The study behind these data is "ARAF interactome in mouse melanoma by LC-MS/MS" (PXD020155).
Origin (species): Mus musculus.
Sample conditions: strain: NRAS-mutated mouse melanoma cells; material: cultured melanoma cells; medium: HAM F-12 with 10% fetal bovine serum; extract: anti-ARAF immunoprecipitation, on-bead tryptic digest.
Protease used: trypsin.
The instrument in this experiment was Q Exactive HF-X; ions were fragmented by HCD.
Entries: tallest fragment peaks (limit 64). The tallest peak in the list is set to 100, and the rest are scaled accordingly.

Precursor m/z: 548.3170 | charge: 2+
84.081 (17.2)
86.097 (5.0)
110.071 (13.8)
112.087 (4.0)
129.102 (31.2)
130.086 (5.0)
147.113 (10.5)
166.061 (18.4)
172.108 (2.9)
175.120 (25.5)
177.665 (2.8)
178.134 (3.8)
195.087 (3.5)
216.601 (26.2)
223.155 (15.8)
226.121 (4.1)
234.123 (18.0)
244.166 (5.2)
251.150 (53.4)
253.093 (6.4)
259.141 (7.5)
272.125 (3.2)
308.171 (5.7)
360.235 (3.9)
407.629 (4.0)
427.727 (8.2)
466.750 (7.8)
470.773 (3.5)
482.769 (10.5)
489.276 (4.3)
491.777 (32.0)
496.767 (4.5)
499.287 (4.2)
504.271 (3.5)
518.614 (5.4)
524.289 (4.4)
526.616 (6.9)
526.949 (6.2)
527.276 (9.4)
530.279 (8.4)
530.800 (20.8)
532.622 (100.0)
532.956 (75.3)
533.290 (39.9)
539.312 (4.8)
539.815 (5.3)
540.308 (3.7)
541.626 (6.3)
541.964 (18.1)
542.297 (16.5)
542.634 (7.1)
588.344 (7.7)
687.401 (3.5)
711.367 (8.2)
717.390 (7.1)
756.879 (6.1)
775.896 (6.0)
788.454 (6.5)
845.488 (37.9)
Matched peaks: [(147.11, "y1+ +K"), (360.24, "y3+ +GR"), (489.28, "y4+ +E"), (588.34, "y5+ +V"), (788.45, "y7+ +TV"), (845.49, "y8+ +G"), (491.78, "y9++ +H"), (251.15, "b2+ +LH"), (308.17, "b3+ +G"), (129.10, "y1-H2O+"), (130.09, "y1-NH3+"), (482.77, "y9-H2O++"), (466.75, "b9-NH3++"), (223.16, "a2+"), (539.31, "p-H2O++"), (84.08, "immonium K-NH3"), (86.10, "immonium L/I"), (110.07, "immonium H"), (112.09, "immonium R-NH3"), (539.82, "p-H2O++ M+1")]
Peptide: LHGTVVEGRK
Est. probability: 99%
Other contenders: none
Modified residues: none | Molecular formula: C47H82N16O14 | Precursor mass error: -0.2 ppm | Share of listed intensity explained: 35% | Backbone bonds with an ion: 7 of 9 | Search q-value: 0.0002 | Residues whose order the peaks leave open: T4-V5, G8-R9